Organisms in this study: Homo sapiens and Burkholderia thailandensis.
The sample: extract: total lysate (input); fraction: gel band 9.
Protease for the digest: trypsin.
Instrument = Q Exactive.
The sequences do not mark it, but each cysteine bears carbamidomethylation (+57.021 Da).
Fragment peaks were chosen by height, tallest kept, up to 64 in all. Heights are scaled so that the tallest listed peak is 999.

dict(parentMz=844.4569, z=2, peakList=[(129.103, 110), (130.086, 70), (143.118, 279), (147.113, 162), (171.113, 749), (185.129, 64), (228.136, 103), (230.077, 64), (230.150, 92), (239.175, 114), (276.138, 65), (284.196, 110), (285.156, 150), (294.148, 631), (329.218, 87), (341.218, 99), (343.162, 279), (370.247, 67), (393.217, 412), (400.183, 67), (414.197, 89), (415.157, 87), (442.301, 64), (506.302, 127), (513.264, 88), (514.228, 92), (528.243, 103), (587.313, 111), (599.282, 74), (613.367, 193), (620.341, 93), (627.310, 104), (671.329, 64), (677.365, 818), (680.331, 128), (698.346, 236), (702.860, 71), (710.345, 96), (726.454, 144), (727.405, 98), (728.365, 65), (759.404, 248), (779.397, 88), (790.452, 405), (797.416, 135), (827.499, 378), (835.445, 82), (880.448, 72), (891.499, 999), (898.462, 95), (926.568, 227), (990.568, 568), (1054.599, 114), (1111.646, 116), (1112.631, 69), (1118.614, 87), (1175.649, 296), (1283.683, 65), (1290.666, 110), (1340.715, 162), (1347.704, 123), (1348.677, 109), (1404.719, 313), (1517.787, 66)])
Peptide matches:
- VALGGDGQVTLGNIVM(+15.99)K, 0.99
Modified residues: oxidation on M16
Formula: C72H126N20O24S
Calculated mass: 1686.8975 Da
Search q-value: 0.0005
Protein match: ATP-dependent protease subunit HslV (hslV, A0AAW9CZ06)
Species: Burkholderia thailandensis
Explained peaks: 147.113 is y1, 294.148 is y2, 393.217 is y3, 506.302 is y4, 620.341 is y5, 677.365 is y6, 790.452 is y7, 891.499 is y8, 990.568 is y9, 1118.614 is y10, 1175.649 is y11, 1290.666 is y12, 1347.704 is y13, 1404.719 is y14, 702.860 is y14^2, 1517.787 is y15, 759.404 is y15^2, 171.113 is b2, 284.196 is b3, 341.218 is b4, 513.264 is b6, 698.346 is b8, 797.416 is b9, 898.462 is b10, 129.103 is y1-H2O, 130.086 is y1-NH3, 230.150 is y2-CH4SO, 276.138 is y2-H2O, 329.218 is y3-CH4SO, 442.301 is y4-CH4SO, 613.367 is y6-CH4SO, 726.454 is y7-CH4SO, 827.499 is y8-CH4SO, 926.568 is y9-CH4SO, 1111.646 is y11-CH4SO, 1340.715 is y14-CH4SO, 727.405 is y15-CH4SO^2, 680.331 is b8-H2O, 779.397 is b9-H2O, 880.448 is b10-H2O, 143.118 is a2, 835.445 is prec-H2O^2, 185.129 is int. AL, 228.136 is int. QV, 230.077 is int. GGD, 285.156 is int. GQV, 343.162 is int. LGGD, 400.183 is int. DGQV